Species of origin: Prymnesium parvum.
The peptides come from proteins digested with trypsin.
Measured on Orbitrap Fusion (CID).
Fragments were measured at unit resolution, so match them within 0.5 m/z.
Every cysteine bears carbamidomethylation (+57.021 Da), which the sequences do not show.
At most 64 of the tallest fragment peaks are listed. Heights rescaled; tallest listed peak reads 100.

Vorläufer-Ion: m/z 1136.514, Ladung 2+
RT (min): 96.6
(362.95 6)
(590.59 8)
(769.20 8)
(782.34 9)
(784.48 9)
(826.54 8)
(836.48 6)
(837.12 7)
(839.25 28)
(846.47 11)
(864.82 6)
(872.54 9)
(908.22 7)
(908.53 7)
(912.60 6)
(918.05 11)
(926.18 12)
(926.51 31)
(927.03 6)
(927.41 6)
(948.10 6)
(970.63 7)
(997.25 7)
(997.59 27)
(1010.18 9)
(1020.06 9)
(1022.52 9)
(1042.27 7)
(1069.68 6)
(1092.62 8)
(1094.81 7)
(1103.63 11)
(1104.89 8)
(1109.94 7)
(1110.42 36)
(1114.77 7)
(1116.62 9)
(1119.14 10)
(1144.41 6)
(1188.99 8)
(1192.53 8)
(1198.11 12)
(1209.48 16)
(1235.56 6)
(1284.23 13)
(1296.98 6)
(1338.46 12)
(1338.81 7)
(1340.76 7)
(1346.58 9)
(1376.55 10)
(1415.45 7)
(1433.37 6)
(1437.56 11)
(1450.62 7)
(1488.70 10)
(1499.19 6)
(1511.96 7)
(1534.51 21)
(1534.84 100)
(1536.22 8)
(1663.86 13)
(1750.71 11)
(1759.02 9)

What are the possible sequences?
YLMNSEPVEVLASGSCCIDK
Chance of being right: 0.99

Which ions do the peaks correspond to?
782.34 y6 | 839.25 y7 | 908.22 y8-H2O | 926.51 y8 | 997.25 y9 | 1110.42 y10 | 1144.41 b10-H2O | 1192.53 y11-NH3 | 1209.48 y11 | 1338.46 y12 | 1346.58 b12 | 1415.45 b13-H2O | 1437.56 y13 | 1534.84 y14 | 1663.86 y15 | 1750.71 y16

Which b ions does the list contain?
b12.